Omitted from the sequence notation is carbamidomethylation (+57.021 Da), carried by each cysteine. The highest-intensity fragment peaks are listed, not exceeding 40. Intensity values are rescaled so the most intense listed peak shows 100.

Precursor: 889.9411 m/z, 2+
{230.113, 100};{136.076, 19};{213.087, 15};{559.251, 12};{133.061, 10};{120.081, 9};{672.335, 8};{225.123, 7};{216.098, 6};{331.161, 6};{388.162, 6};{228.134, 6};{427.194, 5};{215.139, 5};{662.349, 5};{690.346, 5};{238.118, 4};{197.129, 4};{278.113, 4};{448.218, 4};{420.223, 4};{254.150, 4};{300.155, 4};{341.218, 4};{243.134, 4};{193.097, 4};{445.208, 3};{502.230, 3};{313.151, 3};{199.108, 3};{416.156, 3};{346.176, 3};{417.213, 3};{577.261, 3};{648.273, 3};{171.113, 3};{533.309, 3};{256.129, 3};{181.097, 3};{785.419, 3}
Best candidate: ELGYGGLIVGGNGFNTPN (90%)
PTMs: none
Elemental formula: C79H119N21O26
Theoretical neutral mass: 1777.8635 Da
Precursor mass error: +2.3 ppm
Explained intensity: 84%
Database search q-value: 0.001
Source protein: Branched-chain amino-acid ABC transport system periplasmic binding protein (SEA0029, Q935X0)
Measured neutral mass: 1777.868 Da
Residues whose order the peaks leave open: E1-L2, Y4-G6, I8-F14
Ion assignments: 230.113 y2+ | 136.076 immonium Y | 213.087 y2-NH3+ | 559.251 b6-H2O+ | 133.061 y1+ | 120.081 immonium F | 672.335 b7-H2O+ | 225.123 b2-H2O+ | 216.098 internal NT | 331.161 y3+ | 228.134 internal GGL | 427.194 y4-H2O+ | 215.139 a2+ | 662.349 a7+ | 690.346 b7+ | 278.113 internal GYG | 300.155 b3+ | 341.218 internal GGLI | 243.134 b2+ | 445.208 y4+ | 502.230 b5-H2O+ | 313.151 y3-H2O+ | 199.108 internal TP | 577.261 b6+ | 171.113 internal LG | 181.097 internal TP-H2O | 785.419 b8-H2O+

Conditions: Sample: Synechococcus elongatus PCC 7942 = FACHB-805. The study examines how thylakoid membranes and photosynthetic complexes are formed in the cyanobacterium Synechococcus elongatus PCC 7942. Thylakoid biogenesis was modulated by light: cultures were grown 14 days under growth light or high light, then the high-light culture was moved to low light for 5 days. Thylakoid membrane proteomes were compared across these stages by label-free quantification. Isolated thylakoid membranes digested in-solution with trypsin (Rapigest, ammonium bicarbonate), C18 StageTip desalting; nanoLC-MS/MS on a Q Exactive in data-dependent top-10 mode; label-free quantification in Progenesis QI. The sample: strain: PCC 7942; material: isolated thylakoid membranes; genotype: wild type; medium: BG11; treatment: growth light (40 µmol photons m-2 s-1); time: 14 days. Cleavage enzyme: trypsin. Data acquired on Q Exactive.